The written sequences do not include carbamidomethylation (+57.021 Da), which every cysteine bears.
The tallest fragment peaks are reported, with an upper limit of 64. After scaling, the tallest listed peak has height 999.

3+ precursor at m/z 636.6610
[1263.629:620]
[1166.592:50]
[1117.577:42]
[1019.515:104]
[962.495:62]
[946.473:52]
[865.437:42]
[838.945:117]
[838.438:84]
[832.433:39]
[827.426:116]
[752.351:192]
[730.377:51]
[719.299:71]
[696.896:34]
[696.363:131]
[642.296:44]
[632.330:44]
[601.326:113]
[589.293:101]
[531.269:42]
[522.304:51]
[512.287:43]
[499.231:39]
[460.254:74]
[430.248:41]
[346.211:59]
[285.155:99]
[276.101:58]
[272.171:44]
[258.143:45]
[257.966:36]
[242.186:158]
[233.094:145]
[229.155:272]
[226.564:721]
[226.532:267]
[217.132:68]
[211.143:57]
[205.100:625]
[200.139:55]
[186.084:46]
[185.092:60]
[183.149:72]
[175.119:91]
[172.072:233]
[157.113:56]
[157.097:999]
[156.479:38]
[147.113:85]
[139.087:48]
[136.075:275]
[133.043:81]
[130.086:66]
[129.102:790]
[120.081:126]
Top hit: TMGNLKPFGPLYENAQK [50%]; TMGNLKPFGPIYENAQK [50%]
The I/L forms fit the peaks equally well.
Measured neutral mass: 1906.961 Da
Ion assignments, assuming the first: 129.102 [y1-H2O]; 205.100 [a2]; 1263.629 [y11]; 136.075 [immonium Y]; 752.351 [y6]; 233.094 [b2]; 696.363 [y12++]; 120.081 [immonium F]; 838.945 [y15++ isotope]; 1019.515 [y9]; 589.293 [y5]; 285.155 [int GNL]; 147.113 [y1]; 838.438 [y15++]; 460.254 [y4]; 130.086 [y1-NH3]; 962.495 [y8]; 346.211 [y3]; 946.473 [b9]; 1166.592 [y10]; 258.143 [y2-NH3]; 632.330 [y11++]; 512.287 [int PFGPL]; 865.437 [y7]; 499.231 [b5-H2O]

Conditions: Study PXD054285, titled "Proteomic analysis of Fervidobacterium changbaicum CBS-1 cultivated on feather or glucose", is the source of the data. In terms of species, the sample is from Fervidobacterium changbaicum. Recorded for this sample: strain: CBS-1; genome: CP026721. Peptides were produced with trypsin as the protease. Acquired on Orbitrap Exploris 480.